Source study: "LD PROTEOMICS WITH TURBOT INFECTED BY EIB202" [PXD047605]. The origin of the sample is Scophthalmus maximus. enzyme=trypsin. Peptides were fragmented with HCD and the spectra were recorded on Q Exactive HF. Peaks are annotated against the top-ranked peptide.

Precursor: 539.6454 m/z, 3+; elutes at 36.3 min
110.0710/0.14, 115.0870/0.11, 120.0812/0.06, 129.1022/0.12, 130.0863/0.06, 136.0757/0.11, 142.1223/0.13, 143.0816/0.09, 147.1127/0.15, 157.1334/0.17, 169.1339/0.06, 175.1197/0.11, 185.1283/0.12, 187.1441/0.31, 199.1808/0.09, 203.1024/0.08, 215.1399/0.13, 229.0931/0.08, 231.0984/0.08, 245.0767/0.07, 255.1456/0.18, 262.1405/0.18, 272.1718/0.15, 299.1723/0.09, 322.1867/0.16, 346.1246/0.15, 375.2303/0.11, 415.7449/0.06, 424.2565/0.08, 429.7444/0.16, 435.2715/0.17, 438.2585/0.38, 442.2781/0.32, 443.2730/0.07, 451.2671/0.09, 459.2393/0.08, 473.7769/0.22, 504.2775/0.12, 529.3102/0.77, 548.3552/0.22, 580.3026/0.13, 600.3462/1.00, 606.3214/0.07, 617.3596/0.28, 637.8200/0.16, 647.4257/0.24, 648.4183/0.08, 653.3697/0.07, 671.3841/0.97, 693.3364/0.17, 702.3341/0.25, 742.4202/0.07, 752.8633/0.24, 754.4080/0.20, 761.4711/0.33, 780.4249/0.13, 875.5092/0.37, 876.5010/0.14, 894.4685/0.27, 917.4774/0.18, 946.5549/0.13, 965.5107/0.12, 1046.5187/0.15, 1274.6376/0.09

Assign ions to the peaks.
110.0710: H immonium; 115.0870: int(AA-CO); 143.0816: int(AA); 157.1334: a2; 175.1197: y1; 185.1283: b2; 229.0931: int(NN); 255.1456: y2-NH3; 272.1718: y2; 322.1867: b3; 429.7444: b8-NH3++; 435.2715: b4; 438.2585: b8++; 442.2781: y4; 473.7769: b9++; 529.3102: y5; 548.3552: b5; 600.3462: y6; 647.4257: b6; 653.3697: y7-H2O; 671.3841: y7; 742.4202: y8; 761.4711: b7; 875.5092: b8; 946.5549: b9

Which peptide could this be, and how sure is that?
1. ALHILVNNAAASGLPR	0.99
Likely co-fragmented peptide: LANYLETVR, charge 2, m/z 539.80; its peaks: 299.1723: b3; 504.2775: y4; 617.3596: y5; 780.4249: y6; 894.4685: y7; 965.5107: y8